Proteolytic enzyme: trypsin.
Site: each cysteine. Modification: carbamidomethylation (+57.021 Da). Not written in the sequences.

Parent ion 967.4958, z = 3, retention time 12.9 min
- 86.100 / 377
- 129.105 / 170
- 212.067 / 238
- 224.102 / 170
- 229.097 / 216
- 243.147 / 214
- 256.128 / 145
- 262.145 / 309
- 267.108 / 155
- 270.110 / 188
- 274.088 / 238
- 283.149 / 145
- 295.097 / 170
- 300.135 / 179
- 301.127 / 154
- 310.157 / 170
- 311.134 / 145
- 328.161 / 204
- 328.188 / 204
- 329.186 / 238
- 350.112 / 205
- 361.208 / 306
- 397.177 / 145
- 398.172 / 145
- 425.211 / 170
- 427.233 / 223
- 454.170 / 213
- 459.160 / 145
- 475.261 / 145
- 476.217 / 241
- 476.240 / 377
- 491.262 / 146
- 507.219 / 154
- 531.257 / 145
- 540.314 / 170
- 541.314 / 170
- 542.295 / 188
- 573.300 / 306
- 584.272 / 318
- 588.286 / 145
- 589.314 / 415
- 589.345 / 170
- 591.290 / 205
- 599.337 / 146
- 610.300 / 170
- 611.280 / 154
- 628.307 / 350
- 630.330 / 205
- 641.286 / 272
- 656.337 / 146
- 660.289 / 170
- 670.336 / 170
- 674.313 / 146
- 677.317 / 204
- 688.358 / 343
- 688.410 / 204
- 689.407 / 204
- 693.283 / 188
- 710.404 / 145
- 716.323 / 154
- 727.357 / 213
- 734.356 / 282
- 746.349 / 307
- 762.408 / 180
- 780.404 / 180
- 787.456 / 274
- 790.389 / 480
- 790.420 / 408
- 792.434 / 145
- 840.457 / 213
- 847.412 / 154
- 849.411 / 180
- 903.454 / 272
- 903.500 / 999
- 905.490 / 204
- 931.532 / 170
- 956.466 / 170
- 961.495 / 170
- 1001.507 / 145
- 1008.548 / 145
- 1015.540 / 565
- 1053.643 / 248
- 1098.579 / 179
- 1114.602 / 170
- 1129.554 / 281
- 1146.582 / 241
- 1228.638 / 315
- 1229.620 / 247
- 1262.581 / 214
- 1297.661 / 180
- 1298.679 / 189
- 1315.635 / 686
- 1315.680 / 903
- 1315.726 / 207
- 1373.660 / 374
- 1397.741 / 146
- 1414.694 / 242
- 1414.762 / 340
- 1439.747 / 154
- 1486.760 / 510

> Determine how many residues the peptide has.
The peptide has 27 residues.

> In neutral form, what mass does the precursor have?
2899.466 Da, the result of (m/z minus 1.00728) times 3.

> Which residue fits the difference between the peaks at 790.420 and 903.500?
Gap 113.080: leucine or isoleucine (L/I), residue mass 113.084.

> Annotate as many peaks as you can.
y3: 361.208
y4: 476.240
y5: 589.314
y7: 787.456
y9: 1015.540
y10: 1114.602
y11: 1228.638
y12: 1315.680
y13: 1414.762
b4: 475.261
b6: 677.317
b7: 790.420
b8: 903.500
b11++: 573.300
b12++: 630.330
b13: 1373.660
b14: 1486.760
y12-H2O: 1297.661
y12-NH3: 1298.679
y13-NH3: 1397.741
b6-NH3: 660.289
a7: 762.408
prec-H2O+++: 961.495
int NVN: 328.161
int VLD: 328.188

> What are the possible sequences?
{"KAQFDSLIGNANNLVSNVNNVVLDVDK": "secure, 99%"}

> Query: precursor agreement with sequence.
A theoretical m/z of 967.5086 puts the error at -13.2 ppm.

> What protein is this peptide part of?
MCE family protein (F7218_03135, A0A7K1P076, Helicobacter pylori), residues 191 to 217.

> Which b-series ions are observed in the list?
b4, b6, b7, b8, b11, b12, b13 and b14.

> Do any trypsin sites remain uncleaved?
1, on the C-terminal side of K1.